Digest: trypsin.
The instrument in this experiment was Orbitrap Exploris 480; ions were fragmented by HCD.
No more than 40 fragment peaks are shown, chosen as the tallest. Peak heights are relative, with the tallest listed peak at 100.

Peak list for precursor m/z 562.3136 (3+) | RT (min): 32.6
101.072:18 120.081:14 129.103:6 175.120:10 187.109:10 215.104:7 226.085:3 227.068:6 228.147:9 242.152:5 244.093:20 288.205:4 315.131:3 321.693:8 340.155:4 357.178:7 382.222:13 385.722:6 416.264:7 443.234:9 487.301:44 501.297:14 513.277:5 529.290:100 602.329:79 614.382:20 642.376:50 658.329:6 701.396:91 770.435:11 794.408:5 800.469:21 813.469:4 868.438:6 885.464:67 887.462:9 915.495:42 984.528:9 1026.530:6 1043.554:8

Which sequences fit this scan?
* RAPGFLQDVVDAQIR - 99%

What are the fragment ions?
y_1 +R at 175.12 | y_2 +I at 288.21 | y_3 +Q at 416.26 | y_4 +A at 487.30 | y_5 +D at 602.33 | y_6 +V at 701.40 | y_7 +V at 800.47 | y_8 +D at 915.50 | y_9 +Q at 1043.55 | b_2 +RA at 228.15 | b_4 +PG at 382.22 | b_5 +F at 529.29 | b_6 +L at 642.38 | b_6²⁺ at 321.69 | b_7 +Q at 770.44 | b_7²⁺ at 385.72 | b_8 +D at 885.46 | b_8²⁺ at 443.23 | b_9 +V at 984.53 | y_9-NH3 at 1026.53 | y_9-H2O²⁺ at 513.28 | b_8-NH3 at 868.44 | a_5 at 501.30 | a_6 at 614.38 | internal DV-CO at 187.11 | internal DV at 215.10 | internal LQ at 242.15 | internal QD at 244.09 | internal DAQ at 315.13 | internal LQD at 357.18 | imm(Q) at 101.07 | imm(F) at 120.08

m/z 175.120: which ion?
m/z 175.120, ion y_1, the last residue (R), charge 1+.

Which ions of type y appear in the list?
y1, y2, y3, y4, y5, y6, y7, y8 and y9.

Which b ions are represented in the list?
b2, b4, b5, b6, b7, b8 and b9.